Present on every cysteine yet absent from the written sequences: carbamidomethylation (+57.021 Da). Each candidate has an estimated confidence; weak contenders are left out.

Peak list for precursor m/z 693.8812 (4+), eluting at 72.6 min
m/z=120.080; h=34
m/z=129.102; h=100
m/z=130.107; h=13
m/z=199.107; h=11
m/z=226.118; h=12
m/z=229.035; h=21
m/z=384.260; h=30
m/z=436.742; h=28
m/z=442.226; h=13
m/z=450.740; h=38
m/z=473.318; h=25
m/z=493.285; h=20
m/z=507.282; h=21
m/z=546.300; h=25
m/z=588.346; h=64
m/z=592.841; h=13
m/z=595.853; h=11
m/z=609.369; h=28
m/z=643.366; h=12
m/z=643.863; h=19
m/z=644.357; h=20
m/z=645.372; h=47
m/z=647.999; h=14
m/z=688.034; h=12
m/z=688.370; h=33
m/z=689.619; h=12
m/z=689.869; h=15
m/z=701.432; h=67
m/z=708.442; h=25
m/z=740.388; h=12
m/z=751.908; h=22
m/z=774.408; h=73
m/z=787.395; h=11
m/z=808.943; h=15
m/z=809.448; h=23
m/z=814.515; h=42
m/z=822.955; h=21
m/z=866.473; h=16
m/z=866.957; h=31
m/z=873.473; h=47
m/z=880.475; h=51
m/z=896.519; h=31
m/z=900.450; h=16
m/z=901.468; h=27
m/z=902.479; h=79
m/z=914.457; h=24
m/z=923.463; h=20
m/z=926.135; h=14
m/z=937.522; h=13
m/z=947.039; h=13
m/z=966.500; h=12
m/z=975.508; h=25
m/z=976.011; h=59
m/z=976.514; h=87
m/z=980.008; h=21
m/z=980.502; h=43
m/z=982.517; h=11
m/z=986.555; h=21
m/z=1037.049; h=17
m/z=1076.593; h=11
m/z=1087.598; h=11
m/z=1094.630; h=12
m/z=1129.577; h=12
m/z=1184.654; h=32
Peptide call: KERVCNLIDSGTKEGASILLDGRKI
Estimated probability: 0.90
Modifications: only the fixed ones | Monoisotopic mass: 2771.4964 Da | Cleavages seen: 9 of 24 | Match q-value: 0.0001 | Observed mass: 2771.496 Da | Order taken from the database: K1-N6, S10-S17, G22-I25
Assigned peaks: 473.318 y(4), 588.346 y(5), 701.432 y(6), 814.515 y(7), 822.955 y(16)++, 880.475 y(17)++, 787.395 b(6), 450.740 b(7)++, 507.282 b(8)++, 923.463 b(17)++, 980.008 b(18)++, 442.226 b(7)-NH3++, 914.457 b(17)-H2O++, 689.619 prec-NH3++++, 689.869 prec-NH3++++ M+1, 980.502 b(18)++ M+1

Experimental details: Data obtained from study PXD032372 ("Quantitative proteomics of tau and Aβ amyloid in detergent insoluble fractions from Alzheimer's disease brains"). Sample organism: Homo sapiens. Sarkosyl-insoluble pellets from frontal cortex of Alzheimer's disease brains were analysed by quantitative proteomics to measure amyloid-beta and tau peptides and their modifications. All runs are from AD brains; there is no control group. Sample conditions: material: frontal cortex; clinical group: Alzheimer's disease. The digestion used Lys-N. Instrument: Orbitrap Eclipse, HCD.